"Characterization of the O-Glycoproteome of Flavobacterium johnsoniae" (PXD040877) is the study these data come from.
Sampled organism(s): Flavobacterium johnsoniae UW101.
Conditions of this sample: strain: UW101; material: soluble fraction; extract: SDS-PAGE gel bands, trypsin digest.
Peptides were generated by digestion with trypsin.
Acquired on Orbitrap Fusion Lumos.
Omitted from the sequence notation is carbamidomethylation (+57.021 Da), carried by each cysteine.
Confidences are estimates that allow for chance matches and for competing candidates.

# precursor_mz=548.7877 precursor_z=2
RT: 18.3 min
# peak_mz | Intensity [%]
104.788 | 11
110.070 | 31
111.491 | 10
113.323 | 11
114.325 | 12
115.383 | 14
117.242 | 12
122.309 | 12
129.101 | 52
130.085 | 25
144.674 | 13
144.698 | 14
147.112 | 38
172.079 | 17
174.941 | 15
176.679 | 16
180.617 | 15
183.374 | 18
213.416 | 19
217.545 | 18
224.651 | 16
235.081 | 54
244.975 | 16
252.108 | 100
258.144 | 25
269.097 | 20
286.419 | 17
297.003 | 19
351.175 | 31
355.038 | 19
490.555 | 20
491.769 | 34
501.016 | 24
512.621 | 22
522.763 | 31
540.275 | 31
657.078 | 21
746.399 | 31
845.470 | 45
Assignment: NHVQQLTEK
How sure: 0.98
Molecular formula: C46H77N15O16; Monoisotopic mass: 1095.5673 Da; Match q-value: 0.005; From protein: Two component transcriptional regulator, winged helix family (Fjoh_4521, A5FB99); Location: 150-158; Residues whose order the peaks leave open: Q4-E8
Peak assignments: 147.11 [y1] | 746.40 [y6] | 845.47 [y7] | 491.77 [y8 2+] | 252.11 [b2] | 351.18 [b3] | 129.10 [y1-H2O] | 130.09 [y1-NH3] | 258.14 [y2-H2O] | 235.08 [b2-NH3] | 540.28 [precursor-NH3 2+] | 110.07 [imm. H]